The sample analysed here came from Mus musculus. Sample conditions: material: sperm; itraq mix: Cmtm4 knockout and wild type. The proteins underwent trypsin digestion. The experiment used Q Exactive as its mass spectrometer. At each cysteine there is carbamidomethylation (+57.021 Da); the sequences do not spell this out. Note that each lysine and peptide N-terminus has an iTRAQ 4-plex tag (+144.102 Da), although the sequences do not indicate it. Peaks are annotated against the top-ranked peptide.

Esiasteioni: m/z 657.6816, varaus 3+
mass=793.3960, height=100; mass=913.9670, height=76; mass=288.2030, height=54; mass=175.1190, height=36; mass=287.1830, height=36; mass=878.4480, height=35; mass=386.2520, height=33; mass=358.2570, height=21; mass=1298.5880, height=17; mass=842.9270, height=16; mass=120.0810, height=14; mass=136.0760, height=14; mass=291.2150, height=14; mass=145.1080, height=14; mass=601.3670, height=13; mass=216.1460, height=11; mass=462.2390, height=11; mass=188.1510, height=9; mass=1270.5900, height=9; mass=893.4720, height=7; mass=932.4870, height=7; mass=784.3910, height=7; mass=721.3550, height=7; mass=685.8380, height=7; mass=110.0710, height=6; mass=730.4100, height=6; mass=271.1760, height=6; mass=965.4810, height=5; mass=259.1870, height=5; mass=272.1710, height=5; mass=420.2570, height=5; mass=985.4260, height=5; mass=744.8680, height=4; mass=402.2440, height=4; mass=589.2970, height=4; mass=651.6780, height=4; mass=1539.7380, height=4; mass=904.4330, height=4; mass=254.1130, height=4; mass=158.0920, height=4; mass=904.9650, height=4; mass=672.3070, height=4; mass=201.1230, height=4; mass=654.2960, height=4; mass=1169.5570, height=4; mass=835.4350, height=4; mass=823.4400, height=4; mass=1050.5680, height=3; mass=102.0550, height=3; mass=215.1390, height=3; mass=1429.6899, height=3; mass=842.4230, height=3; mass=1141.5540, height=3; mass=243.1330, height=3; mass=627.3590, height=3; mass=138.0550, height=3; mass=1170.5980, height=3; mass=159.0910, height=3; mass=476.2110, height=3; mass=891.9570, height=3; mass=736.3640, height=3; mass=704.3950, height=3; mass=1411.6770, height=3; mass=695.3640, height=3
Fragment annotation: none made
Top candidate: no reliable match